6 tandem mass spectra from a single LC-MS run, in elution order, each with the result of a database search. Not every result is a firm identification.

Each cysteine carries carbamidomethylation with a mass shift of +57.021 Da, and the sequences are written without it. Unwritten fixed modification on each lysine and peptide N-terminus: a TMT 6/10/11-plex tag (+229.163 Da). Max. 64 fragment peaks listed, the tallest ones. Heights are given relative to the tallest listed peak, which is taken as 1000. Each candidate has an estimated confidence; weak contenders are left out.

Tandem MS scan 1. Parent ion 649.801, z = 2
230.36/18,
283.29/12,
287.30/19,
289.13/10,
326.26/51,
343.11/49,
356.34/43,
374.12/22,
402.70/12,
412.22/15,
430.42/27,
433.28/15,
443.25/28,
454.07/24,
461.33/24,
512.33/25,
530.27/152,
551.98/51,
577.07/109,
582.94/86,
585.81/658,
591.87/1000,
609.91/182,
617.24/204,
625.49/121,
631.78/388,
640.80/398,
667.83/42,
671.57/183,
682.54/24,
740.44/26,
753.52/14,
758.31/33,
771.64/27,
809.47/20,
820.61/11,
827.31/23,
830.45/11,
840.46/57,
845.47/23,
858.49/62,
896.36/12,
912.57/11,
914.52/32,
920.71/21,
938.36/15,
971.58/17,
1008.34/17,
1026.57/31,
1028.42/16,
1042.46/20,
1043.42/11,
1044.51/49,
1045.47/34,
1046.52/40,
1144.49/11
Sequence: GS(ph)SSGPSSPAR
Confidence: 65%
Lower-ranked matches: GSSS(ph)GPSSPAR 25%; GSS(ph)SGPSSPAR 5%
The doubt is over which residue is modified.
Observed mass: 1297.587 Da
Fragment matches for the first candidate:
230.36/18 "none",
283.29/12 "none",
287.30/19 "none",
289.13/10 "none",
326.26/51 "y3-NH3",
343.11/49 "y3",
356.34/43 "b2-H3PO4",
374.12/22 "none",
402.70/12 "none",
412.22/15 "none",
430.42/27 "y4",
433.28/15 "none",
443.25/28 "b3-H3PO4",
454.07/24 "b2",
461.33/24 "none",
512.33/25 "none",
530.27/152 "b4-H3PO4",
551.98/51 "none",
577.07/109 "none",
582.94/86 "none",
585.81/658 "none",
591.87/1000 "none",
609.91/182 "b4-H2O",
617.24/204 "none",
625.49/121 "none",
631.78/388 "none",
640.80/398 "prec-H2O++",
667.83/42 "none",
671.57/183 "y7",
682.54/24 "none",
740.44/26 "y8-H2O",
753.52/14 "none",
758.31/33 "y8",
771.64/27 "none",
809.47/20 "none",
820.61/11 "none",
827.31/23 "y9-H2O",
830.45/11 "none",
840.46/57 "none",
845.47/23 "y9",
858.49/62 "b8-H3PO4",
896.36/12 "none",
912.57/11 "none",
914.52/32 "y10-H3PO4",
920.71/21 "none",
938.36/15 "none",
971.58/17 "none",
1008.34/17 "none",
1026.57/31 "b10-H3PO4",
1028.42/16 "none",
1042.46/20 "none",
1043.42/11 "none",
1044.51/49 "none",
1045.47/34 "none",
1046.52/40 "none",
1144.49/11 "none"

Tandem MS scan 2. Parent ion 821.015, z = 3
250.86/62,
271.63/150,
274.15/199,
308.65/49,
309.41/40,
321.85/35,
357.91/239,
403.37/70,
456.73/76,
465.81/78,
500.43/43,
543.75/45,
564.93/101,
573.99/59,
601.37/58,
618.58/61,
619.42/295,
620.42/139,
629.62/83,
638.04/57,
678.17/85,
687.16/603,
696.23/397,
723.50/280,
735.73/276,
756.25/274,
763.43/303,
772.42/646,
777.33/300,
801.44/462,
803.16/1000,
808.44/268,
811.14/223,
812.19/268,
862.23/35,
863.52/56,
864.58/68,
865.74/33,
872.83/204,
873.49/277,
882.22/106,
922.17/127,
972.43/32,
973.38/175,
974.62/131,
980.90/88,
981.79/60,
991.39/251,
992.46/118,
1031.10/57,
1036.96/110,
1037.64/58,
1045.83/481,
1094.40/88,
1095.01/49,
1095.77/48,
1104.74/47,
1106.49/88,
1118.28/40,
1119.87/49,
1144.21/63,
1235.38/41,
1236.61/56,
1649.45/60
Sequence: RRGDSES(ph)EEDEQDSEEVR
Confidence: 70%
Lower-ranked matches: RRGDS(ph)ESEEDEQDSEEVR 30%
The doubt is over which residue is modified.
Observed mass: 2460.023 Da
Fragment matches for the first candidate:
250.86/62 "none",
271.63/150 "b2++",
274.15/199 "y2",
308.65/49 "none",
309.41/40 "none",
321.85/35 "none",
357.91/239 "b4++",
403.37/70 "y3",
456.73/76 "none",
465.81/78 "b6++",
500.43/43 "b7-H3PO4++",
543.75/45 "none",
564.93/101 "b8-H3PO4++",
573.99/59 "none",
601.37/58 "y5-H2O",
618.58/61 "y10++",
619.42/295 "y5",
620.42/139 "y5 13C",
629.62/83 "b9-H3PO4++",
638.04/57 "none",
678.17/85 "b9++",
687.16/603 "b15+++ or b10-H3PO4++",
696.23/397 "b4-H2O",
723.50/280 "none",
735.73/276 "b10++",
756.25/274 "none",
763.43/303 "b17+++",
772.42/646 "none",
777.33/300 "none",
801.44/462 "b5",
803.16/1000 "none",
808.44/268 "none",
811.14/223 "none",
812.19/268 "none",
862.23/35 "y7",
863.52/56 "none",
864.58/68 "b12++",
865.74/33 "none",
872.83/204 "b13-H3PO4++",
873.49/277 "none",
882.22/106 "none",
922.17/127 "b13++",
972.43/32 "none",
973.38/175 "y8-H2O",
974.62/131 "none",
980.90/88 "b15-H3PO4++",
981.79/60 "none",
991.39/251 "y8",
992.46/118 "y8 13C",
1031.10/57 "none",
1036.96/110 "none",
1037.64/58 "none",
1045.83/481 "b16-H3PO4++",
1094.40/88 "b16++",
1095.01/49 "b17-H3PO4++",
1095.77/48 "none",
1104.74/47 "none",
1106.49/88 "y9",
1118.28/40 "none",
1119.87/49 "none",
1144.21/63 "b17++",
1235.38/41 "y10",
1236.61/56 "none",
1649.45/60 "none"

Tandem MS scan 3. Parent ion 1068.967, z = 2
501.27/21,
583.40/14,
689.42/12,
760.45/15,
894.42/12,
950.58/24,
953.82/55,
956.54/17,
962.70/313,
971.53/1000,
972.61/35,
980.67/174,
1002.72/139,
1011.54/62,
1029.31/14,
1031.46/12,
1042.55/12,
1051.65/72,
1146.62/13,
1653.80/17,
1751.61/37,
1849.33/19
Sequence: RQS(ph)SGS(ph)ATNVASTPDNR
Confidence: 35%
Lower-ranked matches: RQS(ph)S(ph)GSATNVASTPDNR 30%; RQSS(ph)GS(ph)ATNVASTPDNR 20%
The doubt is over which residue is modified.
Observed mass: 2135.919 Da
Fragment matches for the first candidate:
501.27/21 "y4",
583.40/14 "b3-H3PO4",
689.42/12 "y6",
760.45/15 "y7",
894.42/12 "b6-H3PO4",
950.58/24 "none",
953.82/55 "none",
956.54/17 "y9-NH3",
962.70/313 "none",
971.53/1000 "none",
972.61/35 "none",
980.67/174 "none",
1002.72/139 "none",
1011.54/62 "none",
1029.31/14 "none",
1031.46/12 "none",
1042.55/12 "none",
1051.65/72 "none",
1146.62/13 "none",
1653.80/17 "y16-H3PO4",
1751.61/37 "y16",
1849.33/19 "none"

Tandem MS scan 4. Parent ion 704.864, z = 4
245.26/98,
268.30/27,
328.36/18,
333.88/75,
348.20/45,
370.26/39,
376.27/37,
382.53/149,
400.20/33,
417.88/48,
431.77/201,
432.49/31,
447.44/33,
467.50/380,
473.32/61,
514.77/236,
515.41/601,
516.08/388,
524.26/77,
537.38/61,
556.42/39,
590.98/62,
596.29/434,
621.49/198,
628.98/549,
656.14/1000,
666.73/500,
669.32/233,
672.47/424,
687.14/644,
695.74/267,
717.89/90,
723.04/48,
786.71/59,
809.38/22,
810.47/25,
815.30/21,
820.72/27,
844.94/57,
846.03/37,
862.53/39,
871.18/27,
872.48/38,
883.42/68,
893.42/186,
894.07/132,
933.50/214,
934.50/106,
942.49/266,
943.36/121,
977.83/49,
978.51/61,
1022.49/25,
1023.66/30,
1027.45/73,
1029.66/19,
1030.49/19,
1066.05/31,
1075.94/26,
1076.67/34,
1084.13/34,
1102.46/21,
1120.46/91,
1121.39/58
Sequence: VAHEPVAPPEDKESES(ph)EAK
Confidence: 75%
Lower-ranked matches: VAHEPVAPPEDKES(ph)ESEAK 25%
The doubt is over which residue is modified.
Observed mass: 2815.427 Da
Fragment matches for the first candidate:
245.26/98 "none",
268.30/27 "none",
328.36/18 "none",
333.88/75 "b4++",
348.20/45 "none",
370.26/39 "none",
376.27/37 "y1",
382.53/149 "b5++",
400.20/33 "b2",
417.88/48 "none",
431.77/201 "b6++",
432.49/31 "none",
447.44/33 "y2",
467.50/380 "b7++",
473.32/61 "none",
514.77/236 "none",
515.41/601 "none",
516.08/388 "b8++",
524.26/77 "none",
537.38/61 "b3",
556.42/39 "none",
590.98/62 "none",
596.29/434 "y11+++ or y12-H3PO4+++",
621.49/198 "none",
628.98/549 "b10++ or y12+++",
656.14/1000 "none",
666.73/500 "none",
669.32/233 "none",
672.47/424 "none",
687.14/644 "none",
695.74/267 "none",
717.89/90 "y15+++",
723.04/48 "none",
786.71/59 "none",
809.38/22 "none",
810.47/25 "none",
815.30/21 "none",
820.72/27 "none",
844.94/57 "y11-H3PO4++",
846.03/37 "none",
862.53/39 "b6",
871.18/27 "none",
872.48/38 "y5",
883.42/68 "none",
893.42/186 "none",
894.07/132 "y11++",
933.50/214 "b7",
934.50/106 "b7 13C",
942.49/266 "y12++ or y6-NH3",
943.36/121 "none",
977.83/49 "none",
978.51/61 "none",
1022.49/25 "none",
1023.66/30 "none",
1027.45/73 "none",
1029.66/19 "none",
1030.49/19 "none",
1066.05/31 "none",
1075.94/26 "y15++",
1076.67/34 "none",
1084.13/34 "none",
1102.46/21 "none",
1120.46/91 "none",
1121.39/58 "none"

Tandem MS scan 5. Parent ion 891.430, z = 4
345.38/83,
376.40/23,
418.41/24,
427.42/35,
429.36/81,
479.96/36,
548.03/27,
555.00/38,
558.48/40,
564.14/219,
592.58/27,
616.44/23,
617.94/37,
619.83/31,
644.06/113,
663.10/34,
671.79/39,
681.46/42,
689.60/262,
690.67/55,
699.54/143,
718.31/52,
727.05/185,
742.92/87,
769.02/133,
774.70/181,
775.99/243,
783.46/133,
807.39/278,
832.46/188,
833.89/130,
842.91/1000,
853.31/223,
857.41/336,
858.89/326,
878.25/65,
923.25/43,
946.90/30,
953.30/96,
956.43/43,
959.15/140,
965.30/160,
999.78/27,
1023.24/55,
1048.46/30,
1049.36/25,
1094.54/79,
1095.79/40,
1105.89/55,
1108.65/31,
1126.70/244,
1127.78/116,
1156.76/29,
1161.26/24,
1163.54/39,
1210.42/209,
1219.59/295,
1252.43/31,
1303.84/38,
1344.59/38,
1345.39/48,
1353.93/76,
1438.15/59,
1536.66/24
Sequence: TSPTT(ph)PEASATNS(ph)PCTSKPATPAPSEK
Confidence: 60%
Lower-ranked matches: TS(ph)PTTPEASATNS(ph)PCTSKPATPAPSEK 10%; TSPTT(ph)PEAS(ph)ATNSPCTSKPATPAPSEK 5%; TSPTT(ph)PEASATNSPCTS(ph)KPATPAPSEK 5%
The doubt is over which residue is modified.
Observed mass: 3561.691 Da
Fragment matches for the first candidate:
345.38/83 "y4++",
376.40/23 "y1",
418.41/24 "b2",
427.42/35 "none",
429.36/81 "y6++",
479.96/36 "y7++",
548.03/27 "none",
555.00/38 "none",
558.48/40 "none",
564.14/219 "y9++",
592.58/27 "y3",
616.44/23 "b4",
617.94/37 "none",
619.83/31 "none",
644.06/113 "y14+++",
663.10/34 "none",
671.79/39 "none",
681.46/42 "none",
689.60/262 "y4",
690.67/55 "y4 13C",
699.54/143 "b5-H3PO4 or y15+++",
718.31/52 "none",
727.05/185 "none",
742.92/87 "y10++",
769.02/133 "b13-H3PO4++",
774.70/181 "none",
775.99/243 "none",
783.46/133 "none",
807.39/278 "none",
832.46/188 "none",
833.89/130 "none",
842.91/1000 "none",
853.31/223 "none",
857.41/336 "y6",
858.89/326 "none",
878.25/65 "none",
923.25/43 "none",
946.90/30 "none",
953.30/96 "none",
956.43/43 "none",
959.15/140 "none",
965.30/160 "y14++",
999.78/27 "y15-H3PO4++",
1023.24/55 "none",
1048.46/30 "none",
1049.36/25 "none",
1094.54/79 "b8",
1095.79/40 "none",
1105.89/55 "y16++",
1108.65/31 "y9-H2O",
1126.70/244 "y9",
1127.78/116 "y9 13C",
1156.76/29 "none",
1161.26/24 "none",
1163.54/39 "b9-H2O",
1210.42/209 "none",
1219.59/295 "none",
1252.43/31 "b10",
1303.84/38 "none",
1344.59/38 "none",
1345.39/48 "none",
1353.93/76 "none",
1438.15/59 "none",
1536.66/24 "b13-H3PO4"

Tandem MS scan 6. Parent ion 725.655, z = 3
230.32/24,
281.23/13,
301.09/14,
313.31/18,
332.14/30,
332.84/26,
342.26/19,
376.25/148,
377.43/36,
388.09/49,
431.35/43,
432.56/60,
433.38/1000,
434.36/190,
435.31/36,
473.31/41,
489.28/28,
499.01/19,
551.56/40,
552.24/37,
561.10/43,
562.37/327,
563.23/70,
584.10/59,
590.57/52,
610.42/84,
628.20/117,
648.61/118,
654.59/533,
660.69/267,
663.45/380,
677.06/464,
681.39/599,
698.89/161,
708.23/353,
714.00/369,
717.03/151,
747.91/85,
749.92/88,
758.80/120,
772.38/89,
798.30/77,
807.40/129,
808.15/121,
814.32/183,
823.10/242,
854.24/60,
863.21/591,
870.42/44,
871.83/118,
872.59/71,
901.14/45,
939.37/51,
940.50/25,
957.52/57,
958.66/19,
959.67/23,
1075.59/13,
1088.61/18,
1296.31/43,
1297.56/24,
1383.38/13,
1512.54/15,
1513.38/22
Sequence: ASTTS(ph)LSGS(ph)DSETEGK
Confidence: 35%
Lower-ranked matches: ASTTS(ph)LSGSDS(ph)ETEGK 25%; ASTTS(ph)LS(ph)GSDSETEGK 5%; ASTT(ph)SLSGS(ph)DSETEGK 5%
The doubt is over which residue is modified.
Observed mass: 2173.943 Da
Fragment matches for the first candidate:
230.32/24 "none",
281.23/13 "none",
301.09/14 "none",
313.31/18 "none",
332.14/30 "y4++",
332.84/26 "none",
342.26/19 "none",
376.25/148 "y1",
377.43/36 "y1 13C",
388.09/49 "none",
431.35/43 "none",
432.56/60 "none",
433.38/1000 "y2",
434.36/190 "y2 13C",
435.31/36 "none",
473.31/41 "none",
489.28/28 "b3",
499.01/19 "none",
551.56/40 "none",
552.24/37 "none",
561.10/43 "y9-H3PO4++",
562.37/327 "y3",
563.23/70 "y3 13C",
584.10/59 "none",
590.57/52 "b4",
610.42/84 "none",
628.20/117 "none",
648.61/118 "b10++",
654.59/533 "none",
660.69/267 "y11-H3PO4++",
663.45/380 "y4",
677.06/464 "none",
681.39/599 "none",
698.89/161 "none",
708.23/353 "b12-H3PO4++",
714.00/369 "none",
717.03/151 "none",
747.91/85 "b12-H2O++",
749.92/88 "none",
758.80/120 "b13-H3PO4++",
772.38/89 "b6-H3PO4",
798.30/77 "b13-H2O++",
807.40/129 "b13++",
808.15/121 "none",
814.32/183 "none",
823.10/242 "b14-H3PO4++",
854.24/60 "none",
863.21/591 "b14-H2O++",
870.42/44 "b6",
871.83/118 "b14++",
872.59/71 "none",
901.14/45 "none",
939.37/51 "b7-H2O",
940.50/25 "b7-H2O 13C",
957.52/57 "b7",
958.66/19 "b7 13C",
959.67/23 "none",
1075.59/13 "none",
1088.61/18 "none",
1296.31/43 "none",
1297.56/24 "none",
1383.38/13 "none",
1512.54/15 "b12",
1513.38/22 "none"

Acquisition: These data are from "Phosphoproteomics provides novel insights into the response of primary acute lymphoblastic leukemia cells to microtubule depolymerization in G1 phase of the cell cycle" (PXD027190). Organism of origin: Homo sapiens. Conditions of this sample: strain: ALL-5 primary acute lymphoblastic leukemia cells; material: cells (G1 phase, elutriated); health: acute lymphoblastic leukemia; medium: Iscove's Modified Dulbecco's Medium with supplements; extract: phosphopeptide enriched (TiO2 and Fe-NTA). The enzyme used for digestion was trypsin. Mass spectrometer used: Orbitrap Fusion Lumos. Fragments were measured at unit resolution, so match them within 0.5 m/z.